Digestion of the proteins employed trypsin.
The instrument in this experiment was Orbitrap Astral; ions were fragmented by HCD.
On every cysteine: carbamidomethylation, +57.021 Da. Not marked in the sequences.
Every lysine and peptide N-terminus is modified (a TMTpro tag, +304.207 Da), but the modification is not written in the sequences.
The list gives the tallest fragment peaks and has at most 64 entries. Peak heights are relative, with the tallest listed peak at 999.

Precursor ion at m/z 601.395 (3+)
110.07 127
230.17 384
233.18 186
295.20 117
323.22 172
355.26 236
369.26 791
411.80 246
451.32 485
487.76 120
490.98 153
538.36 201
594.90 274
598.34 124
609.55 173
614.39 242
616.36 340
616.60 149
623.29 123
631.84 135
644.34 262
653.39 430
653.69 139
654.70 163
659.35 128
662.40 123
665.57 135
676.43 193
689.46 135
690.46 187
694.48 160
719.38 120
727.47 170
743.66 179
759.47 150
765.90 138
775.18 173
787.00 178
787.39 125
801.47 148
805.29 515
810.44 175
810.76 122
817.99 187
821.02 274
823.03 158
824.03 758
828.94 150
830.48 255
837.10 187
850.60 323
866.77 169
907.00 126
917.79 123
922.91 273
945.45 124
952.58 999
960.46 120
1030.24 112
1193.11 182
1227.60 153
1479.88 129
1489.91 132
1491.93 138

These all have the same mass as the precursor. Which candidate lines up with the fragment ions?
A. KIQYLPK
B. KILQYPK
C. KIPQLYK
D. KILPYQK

C; KIPQLYK. Match counts for b and y ions: 5 for A, 5 for B, 9 for C and 5 for D.

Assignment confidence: very strong, 98%
Fragment assignments: {"952.58": "y5+", "369.26": "b1++", "451.32": "y1+", "850.60": "b2+", "594.90": "b5++", "614.39": "y2+", "538.36": "b4++", "676.43": "b6++", "727.47": "y3+"}